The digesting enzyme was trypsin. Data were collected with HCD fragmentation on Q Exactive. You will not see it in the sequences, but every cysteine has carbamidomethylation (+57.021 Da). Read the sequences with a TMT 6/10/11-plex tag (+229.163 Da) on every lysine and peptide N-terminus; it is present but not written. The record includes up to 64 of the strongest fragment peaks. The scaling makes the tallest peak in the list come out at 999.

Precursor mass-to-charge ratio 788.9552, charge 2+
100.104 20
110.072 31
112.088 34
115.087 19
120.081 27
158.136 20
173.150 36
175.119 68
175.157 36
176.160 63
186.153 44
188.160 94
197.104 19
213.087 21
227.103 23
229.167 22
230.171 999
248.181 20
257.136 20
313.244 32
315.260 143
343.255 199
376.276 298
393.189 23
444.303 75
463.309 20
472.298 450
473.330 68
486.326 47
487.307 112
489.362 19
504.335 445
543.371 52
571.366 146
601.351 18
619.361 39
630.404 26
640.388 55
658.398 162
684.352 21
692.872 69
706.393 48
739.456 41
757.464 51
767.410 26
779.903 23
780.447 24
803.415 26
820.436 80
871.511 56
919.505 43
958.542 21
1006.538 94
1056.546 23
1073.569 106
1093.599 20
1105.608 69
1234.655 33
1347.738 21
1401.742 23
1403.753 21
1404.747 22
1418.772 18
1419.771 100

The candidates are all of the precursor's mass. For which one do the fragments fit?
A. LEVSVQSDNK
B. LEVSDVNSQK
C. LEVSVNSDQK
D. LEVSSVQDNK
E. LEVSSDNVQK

The answer is C. Count of matched b and y ions: 11 for A, 11 for B, 17 for C, 9 for D and 11 for E.

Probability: 0.99
Assignments:
230.171  whole tag
315.260  a1+
343.255  b1+
376.276  y1+
444.303  a2+
472.298  b2+
486.326  y2-H2O+
487.307  y2-NH3+
504.335  y2+
543.371  a3+
571.366  b3+
601.351  y3-H2O+
619.361  y3+
630.404  a4+
640.388  b4-H2O+
658.398  b4+
706.393  y4+
739.456  b5-H2O+
757.464  b5+
780.447  parent-NH3++
803.415  y5-NH3+
820.436  y5+
871.511  b6+
919.505  y6+
958.542  b7+
1006.538  y7+
1056.546  b8-NH3+
1073.569  b8+
1105.608  y8+
1234.655  y9+